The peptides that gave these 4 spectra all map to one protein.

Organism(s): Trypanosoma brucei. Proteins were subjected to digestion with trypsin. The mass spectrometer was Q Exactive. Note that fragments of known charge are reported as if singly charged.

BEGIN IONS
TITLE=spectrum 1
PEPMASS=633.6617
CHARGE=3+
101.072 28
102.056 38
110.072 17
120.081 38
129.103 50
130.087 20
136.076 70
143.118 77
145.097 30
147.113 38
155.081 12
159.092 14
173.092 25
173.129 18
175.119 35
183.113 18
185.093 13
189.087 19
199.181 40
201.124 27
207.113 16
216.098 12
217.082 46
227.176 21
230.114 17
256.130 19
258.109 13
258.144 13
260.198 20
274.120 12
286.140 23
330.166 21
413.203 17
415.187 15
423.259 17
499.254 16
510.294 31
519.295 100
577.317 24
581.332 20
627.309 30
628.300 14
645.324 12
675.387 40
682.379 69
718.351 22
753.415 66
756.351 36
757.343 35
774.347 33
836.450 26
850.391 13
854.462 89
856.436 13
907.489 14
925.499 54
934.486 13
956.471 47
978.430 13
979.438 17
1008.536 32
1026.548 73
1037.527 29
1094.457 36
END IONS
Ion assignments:
* 147.113 = y1
* 260.198 = y2
* 423.259 = y3
* 510.294 = y4
* 581.332 = y5
* 682.379 = y6
* 753.415 = y7
* 854.462 = y8
* 925.499 = y9
* 1026.548 = y10
* 230.114 = b2
* 645.324 = b6
* 129.103 = y1-H2O
* 130.087 = y1-NH3
* 836.450 = y8-H2O
* 907.489 = y9-H2O
* 1008.536 = y10-H2O
* 413.203 = b4-NH3
* 499.254 = b5-H2O
* 627.309 = b6-H2O
* 628.300 = b6-NH3
* 756.351 = b7-H2O
* 757.343 = b7-NH3
* 956.471 = b9-H2O
* 101.072 = a1
* 145.097 = TA-CO internal
* 155.081 = TA-H2O internal
* 173.092 = TA internal
* 173.129 = LS-CO internal
* 183.113 = LS-H2O internal
* 201.124 = LS internal
* 216.098 = SQ internal
* 258.109 = QE internal
* 330.166 = EVT internal
* 102.056 = imm(E)
* 136.076 = imm(Y)
Hits:
- QTLSSQEVTATATASYLK 99%

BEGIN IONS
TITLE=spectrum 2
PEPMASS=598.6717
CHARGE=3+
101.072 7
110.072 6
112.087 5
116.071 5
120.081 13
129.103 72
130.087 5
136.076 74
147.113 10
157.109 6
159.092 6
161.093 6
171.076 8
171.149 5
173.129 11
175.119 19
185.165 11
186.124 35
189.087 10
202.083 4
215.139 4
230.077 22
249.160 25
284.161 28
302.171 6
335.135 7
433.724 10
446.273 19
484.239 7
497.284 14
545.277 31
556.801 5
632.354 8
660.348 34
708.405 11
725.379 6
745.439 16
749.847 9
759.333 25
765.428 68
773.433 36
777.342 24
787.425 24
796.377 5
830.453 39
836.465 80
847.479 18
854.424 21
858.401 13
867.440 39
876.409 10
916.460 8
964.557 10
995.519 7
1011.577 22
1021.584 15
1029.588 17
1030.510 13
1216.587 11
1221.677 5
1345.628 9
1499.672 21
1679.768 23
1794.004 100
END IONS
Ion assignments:
* 175.119 = y1
* 446.273 = y4
* 708.405 = y6
* 765.428 = y7
* 836.465 = y8
* 964.557 = y9
* 1021.584 = y10
* 497.284 = b5
* 660.348 = b6
* 773.433 = b7
* 830.453 = b8
* 1029.588 = b10
* 157.109 = y1-H2O
* 186.124 = y3-H2O(2+)
* 1011.577 = b10-H2O
* 632.354 = a6
* 745.439 = a7
* 1794.004 = precursor
* 112.087 = imm(R-NH3)
* 136.076 = imm(Y)
Hits:
- RPAATYLGKAGYVGLTR 99%

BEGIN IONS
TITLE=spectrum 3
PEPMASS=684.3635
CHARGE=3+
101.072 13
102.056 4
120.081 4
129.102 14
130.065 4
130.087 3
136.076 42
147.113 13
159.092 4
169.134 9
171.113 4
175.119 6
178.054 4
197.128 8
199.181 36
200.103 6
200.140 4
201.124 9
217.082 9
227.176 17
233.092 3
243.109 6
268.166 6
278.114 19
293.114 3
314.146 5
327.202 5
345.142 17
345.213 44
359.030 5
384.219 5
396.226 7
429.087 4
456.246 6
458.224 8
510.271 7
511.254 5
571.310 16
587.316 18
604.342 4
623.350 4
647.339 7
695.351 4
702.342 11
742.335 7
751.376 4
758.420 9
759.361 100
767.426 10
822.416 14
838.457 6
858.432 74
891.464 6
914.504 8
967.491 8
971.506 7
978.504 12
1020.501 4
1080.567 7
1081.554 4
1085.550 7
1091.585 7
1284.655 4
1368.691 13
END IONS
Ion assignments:
* 147.113 = y1
* 345.213 = y3
* 587.316 = y5
* 702.342 = y6
* 759.361 = y7
* 858.432 = y8
* 971.506 = y9
* 1085.550 = y10
* 1284.655 = y12
* 227.176 = b2
* 571.310 = b5
* 767.426 = b7
* 838.457 = b8
* 1080.567 = b10
* 129.102 = y1-H2O
* 130.087 = y1-NH3
* 327.202 = y3-H2O
* 456.246 = y4-NH3
* 742.335 = y7-NH3
* 199.181 = a2
* 169.134 = PV-CO internal
* 171.113 = VA internal
* 197.128 = PV internal
* 200.103 = AQ internal
* 201.124 = IS internal
* 217.082 = SE internal
* 243.109 = QN internal
* 268.166 = PVA internal
* 314.146 = AQN internal
* 345.142 = SEQ internal
* 396.226 = QPVA internal
* 458.224 = ISEQ internal
* 623.350 = PVAQNL internal
* 101.072 = imm(Q)
* 102.056 = imm(E)
Hits:
- LISEQPVAQNLVGDNQPTK 99%

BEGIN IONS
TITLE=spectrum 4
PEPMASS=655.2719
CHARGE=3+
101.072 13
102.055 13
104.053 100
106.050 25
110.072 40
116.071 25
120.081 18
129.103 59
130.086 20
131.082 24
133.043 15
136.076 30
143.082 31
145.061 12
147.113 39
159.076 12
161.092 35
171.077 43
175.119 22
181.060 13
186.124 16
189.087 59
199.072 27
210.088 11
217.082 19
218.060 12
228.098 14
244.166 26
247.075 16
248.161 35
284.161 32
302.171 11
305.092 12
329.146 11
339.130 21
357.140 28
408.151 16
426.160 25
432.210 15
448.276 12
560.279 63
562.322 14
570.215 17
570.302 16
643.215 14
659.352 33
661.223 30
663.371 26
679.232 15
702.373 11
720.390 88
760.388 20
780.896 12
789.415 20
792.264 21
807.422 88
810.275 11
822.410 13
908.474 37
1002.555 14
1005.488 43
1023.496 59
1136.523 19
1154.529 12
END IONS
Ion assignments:
* 147.113 = y1
* 248.161 = y2
* 448.276 = y4
* 562.322 = y5
* 663.371 = y6
* 720.390 = y7
* 807.422 = y8
* 908.474 = y9
* 1023.496 = y10
* 1154.529 = y11
* 217.082 = b2
* 679.232 = b7
* 810.275 = b8
* 129.103 = y1-H2O
* 130.086 = y1-NH3
* 116.071 = y2-NH3(2+)
* 702.373 = y7-H2O
* 789.415 = y8-H2O
* 1005.488 = y10-H2O
* 1136.523 = y11-H2O
* 199.072 = b2-H2O
* 357.140 = b4-H2O
* 661.223 = b7-H2O
* 792.264 = b8-H2O
* 102.055 = a1
* 189.087 = a2
* 131.082 = GT-CO internal
* 145.061 = SG internal
* 159.076 = GT internal
* 218.060 = GC[Carbamidomethyl] internal
* 247.075 = MD internal
* 284.161 = TVT-H2O internal
* 302.171 = TVT internal
* 305.092 = SGC[Carbamidomethyl] internal
* 104.053 = imm(M)
* 133.043 = imm(C(cam))
Hits:
- ESGTSGC[Carbamidomethyl]MMDTSGTNTVTK 99%

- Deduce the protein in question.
  Variant surface glycoprotein MITAT 1.2 (P26332).

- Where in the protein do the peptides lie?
  QTLSSQEVTATATASYLK (111-128), ESGTSGCMMDTSGTNTVTK (143-161), RPAATYLGKAGYVGLTR (182-198), LISEQPVAQNLVGDNQPTK (341-359).

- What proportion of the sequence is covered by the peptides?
  In residues: 73 of 476, or 15%.